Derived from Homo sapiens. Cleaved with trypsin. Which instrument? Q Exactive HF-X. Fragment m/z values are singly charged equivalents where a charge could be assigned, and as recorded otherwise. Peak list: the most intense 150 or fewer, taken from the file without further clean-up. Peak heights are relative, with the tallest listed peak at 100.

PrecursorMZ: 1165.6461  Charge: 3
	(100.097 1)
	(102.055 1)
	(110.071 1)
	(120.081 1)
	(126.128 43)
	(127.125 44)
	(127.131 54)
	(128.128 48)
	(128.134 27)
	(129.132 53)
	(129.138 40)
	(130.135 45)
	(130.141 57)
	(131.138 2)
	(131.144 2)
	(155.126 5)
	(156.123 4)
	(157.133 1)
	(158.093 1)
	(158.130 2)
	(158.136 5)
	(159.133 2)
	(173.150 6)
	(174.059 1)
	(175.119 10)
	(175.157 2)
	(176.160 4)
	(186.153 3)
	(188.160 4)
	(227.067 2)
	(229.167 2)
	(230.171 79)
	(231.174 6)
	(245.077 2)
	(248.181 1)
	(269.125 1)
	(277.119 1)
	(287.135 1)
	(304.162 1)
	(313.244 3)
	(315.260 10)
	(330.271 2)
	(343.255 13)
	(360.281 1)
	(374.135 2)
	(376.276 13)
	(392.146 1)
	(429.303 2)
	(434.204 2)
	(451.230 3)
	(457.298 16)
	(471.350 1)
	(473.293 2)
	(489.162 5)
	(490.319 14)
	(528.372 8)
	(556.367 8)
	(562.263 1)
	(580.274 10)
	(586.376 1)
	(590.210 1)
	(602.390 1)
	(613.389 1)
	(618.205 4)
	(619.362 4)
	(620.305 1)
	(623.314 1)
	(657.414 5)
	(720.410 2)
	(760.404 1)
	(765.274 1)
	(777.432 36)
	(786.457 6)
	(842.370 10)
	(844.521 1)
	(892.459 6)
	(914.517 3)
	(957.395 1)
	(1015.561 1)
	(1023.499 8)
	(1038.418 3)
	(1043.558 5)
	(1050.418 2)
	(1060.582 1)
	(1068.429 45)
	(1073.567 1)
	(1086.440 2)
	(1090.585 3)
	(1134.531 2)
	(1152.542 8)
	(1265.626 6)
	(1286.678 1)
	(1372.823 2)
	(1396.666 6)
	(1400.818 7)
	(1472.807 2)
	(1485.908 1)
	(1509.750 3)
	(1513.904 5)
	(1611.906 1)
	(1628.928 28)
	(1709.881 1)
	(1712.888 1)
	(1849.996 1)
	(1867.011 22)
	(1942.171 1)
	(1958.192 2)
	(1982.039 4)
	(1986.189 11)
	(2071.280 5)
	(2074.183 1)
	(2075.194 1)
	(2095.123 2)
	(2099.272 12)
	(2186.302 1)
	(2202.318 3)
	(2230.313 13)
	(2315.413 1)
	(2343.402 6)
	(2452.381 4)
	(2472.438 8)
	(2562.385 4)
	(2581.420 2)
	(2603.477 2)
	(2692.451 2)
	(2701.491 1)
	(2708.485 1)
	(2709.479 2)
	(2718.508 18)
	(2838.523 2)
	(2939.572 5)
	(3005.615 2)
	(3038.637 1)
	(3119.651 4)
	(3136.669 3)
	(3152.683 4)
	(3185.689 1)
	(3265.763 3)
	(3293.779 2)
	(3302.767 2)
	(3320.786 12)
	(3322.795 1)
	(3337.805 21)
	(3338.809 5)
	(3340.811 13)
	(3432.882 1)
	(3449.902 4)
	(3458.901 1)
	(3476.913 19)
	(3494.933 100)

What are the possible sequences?
[+229.1629]-LNVTEQEK[+229.1629]IDK[+229.1629]LMIEMDGTENK[+229.1629]
Probability: 0.99
Not ruled out: none

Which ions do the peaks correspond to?
* 102.055 = imm(E)
* 126.128 = reporter ion
* 127.125 = reporter ion
* 127.131 = reporter ion
* 128.128 = reporter ion
* 128.134 = reporter ion
* 129.132 = reporter ion
* 129.138 = reporter ion
* 130.135 = reporter ion
* 130.141 = reporter ion
* 131.138 = reporter ion
* 131.144 = reporter ion
* 230.171 = intact tag
* 231.174 = intact tag 13C
* 315.260 = a1
* 343.255 = b1
* 376.276 = y1
* 429.303 = a2
* 457.298 = b2
* 471.350 = int. K[+229.1629]I
* 473.293 = y2-NH3
* 490.319 = y2
* 528.372 = a3
* 556.367 = b3
* 586.376 = int. K[+229.1629]ID
* 602.390 = int. K[+229.1629]LM
* 619.362 = y3
* 657.414 = b4
* 720.410 = y4
* 760.404 = y5-NH3
* 777.432 = y5
* 786.457 = b5
* 892.459 = y6
* 914.517 = b6
* 1015.561 = a7
* 1023.499 = y7
* 1043.558 = b7
* 1134.531 = y8-H2O
* 1152.542 = y8
* 1265.626 = y9
* 1372.823 = a8
* 1396.666 = y10
* 1400.818 = b8
* 1485.908 = a9
* 1509.750 = y11
* 1513.904 = b9
* 1611.906 = b10-NH3
* 1628.928 = b10
* 1849.996 = y12-NH3
* 1867.011 = y12
* 1958.192 = a11
* 1982.039 = y13
* 1986.189 = b11
* 2071.280 = a12
* 2095.123 = y14
* 2099.272 = b12
* 2202.318 = a13
* 2230.313 = b13
* 2315.413 = a14
* 2343.402 = b14
* 2452.381 = y15
* 2472.438 = b15
* 2581.420 = y16
* 2603.477 = b16
* 2692.451 = y17-NH3
* 2701.491 = b17-NH3
* 2709.479 = y17
* 2718.508 = b17
* 2838.523 = y18
* 2939.572 = y19
* 3005.615 = b20
* 3038.637 = y20
* 3119.651 = b21
* 3152.683 = y21
* 3494.933 = prec

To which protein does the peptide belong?
Alpha-enolase (ENO1, P06733), residues 82 to 103.

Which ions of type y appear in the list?
y1, y2, y3, y4, y5, y6, y7, y8, y9, y10, y11, y12, y13, y14, y15, y16, y17, y18, y19, y20 and y21.

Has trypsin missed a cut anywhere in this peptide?
2 in total, after K8 and K11.

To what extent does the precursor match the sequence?
Calculation gives m/z 1165.6467, hence an error of -0.5 ppm.